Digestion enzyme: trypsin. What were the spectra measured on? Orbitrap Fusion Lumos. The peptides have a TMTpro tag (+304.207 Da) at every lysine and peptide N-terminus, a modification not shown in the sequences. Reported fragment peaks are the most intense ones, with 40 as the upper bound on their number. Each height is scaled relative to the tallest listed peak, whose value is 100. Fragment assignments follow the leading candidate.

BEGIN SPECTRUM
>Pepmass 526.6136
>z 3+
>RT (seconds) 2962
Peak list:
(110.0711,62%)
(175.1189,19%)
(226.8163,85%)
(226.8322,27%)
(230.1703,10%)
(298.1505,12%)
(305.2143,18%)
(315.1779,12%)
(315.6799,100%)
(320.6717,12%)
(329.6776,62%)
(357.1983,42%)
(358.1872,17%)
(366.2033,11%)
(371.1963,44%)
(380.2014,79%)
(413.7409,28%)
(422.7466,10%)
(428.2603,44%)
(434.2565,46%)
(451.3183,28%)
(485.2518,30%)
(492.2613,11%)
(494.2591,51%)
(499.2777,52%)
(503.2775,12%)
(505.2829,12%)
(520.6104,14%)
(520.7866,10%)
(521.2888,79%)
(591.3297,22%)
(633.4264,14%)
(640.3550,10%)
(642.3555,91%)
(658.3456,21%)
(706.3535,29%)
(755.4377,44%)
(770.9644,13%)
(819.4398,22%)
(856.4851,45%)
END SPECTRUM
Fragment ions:
110.0711	immonium H
175.1189	y(1)+
305.2143	tag ion
315.1779	y(3)-CH4SO+
320.6717	b(3)-H2O++
329.6776	b(3)++
371.1963	b(4)-H2O++
380.2014	b(4)++
428.2603	y(4)-CH4SO+
434.2565	b(1)+
485.2518	b(6)-H2O++
492.2613	y(4)+
494.2591	b(6)++
503.2775	b(2)-H2O+
505.2829	precursor-CH4SO+++
520.6104	precursor-H2O+++
521.2888	b(2)+
591.3297	y(5)+
642.3555	y(6)-CH4SO+
658.3456	b(3)+
706.3535	y(6)+
755.4377	y(7)-CH4SO+
819.4398	y(7)+
856.4851	y(8)-CH4SO+
Interpretation: ESHTIDVLM[+15.9949]GR
Conf.: 0.99
Mass error: -0.9 ppm
Matched intensity: 65%
Backbone bonds with an ion: 8 of 10
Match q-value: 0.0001
Precursor neutral mass: 1576.819 Da